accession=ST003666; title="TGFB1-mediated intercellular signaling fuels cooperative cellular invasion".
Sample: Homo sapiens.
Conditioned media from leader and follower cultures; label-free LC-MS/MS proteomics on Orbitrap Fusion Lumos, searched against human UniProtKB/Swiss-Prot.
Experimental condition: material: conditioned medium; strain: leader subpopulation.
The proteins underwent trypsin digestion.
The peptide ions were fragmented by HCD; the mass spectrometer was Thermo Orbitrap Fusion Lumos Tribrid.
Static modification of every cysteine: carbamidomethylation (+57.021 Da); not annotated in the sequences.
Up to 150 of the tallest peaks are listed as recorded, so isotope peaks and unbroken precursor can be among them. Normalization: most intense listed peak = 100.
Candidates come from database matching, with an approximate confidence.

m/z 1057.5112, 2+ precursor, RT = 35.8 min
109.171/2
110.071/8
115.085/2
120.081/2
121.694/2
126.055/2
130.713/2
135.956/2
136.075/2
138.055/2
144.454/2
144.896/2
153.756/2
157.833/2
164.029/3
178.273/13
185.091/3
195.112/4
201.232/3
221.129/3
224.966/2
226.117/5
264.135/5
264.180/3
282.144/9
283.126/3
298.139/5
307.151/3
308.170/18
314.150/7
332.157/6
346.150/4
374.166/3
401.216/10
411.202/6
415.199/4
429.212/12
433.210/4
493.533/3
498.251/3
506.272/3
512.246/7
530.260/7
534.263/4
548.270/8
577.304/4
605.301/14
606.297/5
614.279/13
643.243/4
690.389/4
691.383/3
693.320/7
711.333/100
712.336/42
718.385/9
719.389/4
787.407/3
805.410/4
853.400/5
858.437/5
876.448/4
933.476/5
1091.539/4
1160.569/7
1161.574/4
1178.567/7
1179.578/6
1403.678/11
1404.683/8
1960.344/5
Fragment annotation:
- y2, 283.126
- y5, 614.279
- y6, 711.333
- b3, 308.170
- b5, 534.263
- b6, 605.301
- b7, 718.385
- b8, 805.410
- b9, 876.448
- b10, 933.476
- b12, 1091.539
- b13, 1178.567
- b15, 1403.678
- y6-H2O, 693.320
- b8-H2O, 787.407
- b9-H2O, 858.437
- b13-H2O, 1160.569
- a5, 506.272
- a6, 577.304
- a7, 690.389
- int. SP, 185.091
- int. PP, 195.112
- int. PQ, 226.117
- int. PPS, 282.144
- int. PEA, 298.139
- int. PSF-H2O, 314.150
- int. PSF, 332.157
- int. PPSF, 429.212
- int. PEALS, 498.251
- int. PPSFT, 530.260
- imm H, 110.071
- imm F, 120.081
- imm Y, 136.075
- y6 iso1, 712.336
- b7 iso1, 719.389
- b13-H2O iso1, 1161.574
- b13 iso1, 1179.578
- b15 iso1, 1404.683
Call: LGHPEALSAGTGSPQPPSFTY (prob. 99%)
Modifications: none
Intensity explained: 74%
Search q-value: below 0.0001
Source protein: Zyxin (ZYX, Q15942)
Precursor neutral mass: 2113.008 Da
Specificity: one end was not made by the enzyme
Order taken from the database: L1-H3, P4-E5, T11-G12, P14-Q15, P17-F19, T20-Y21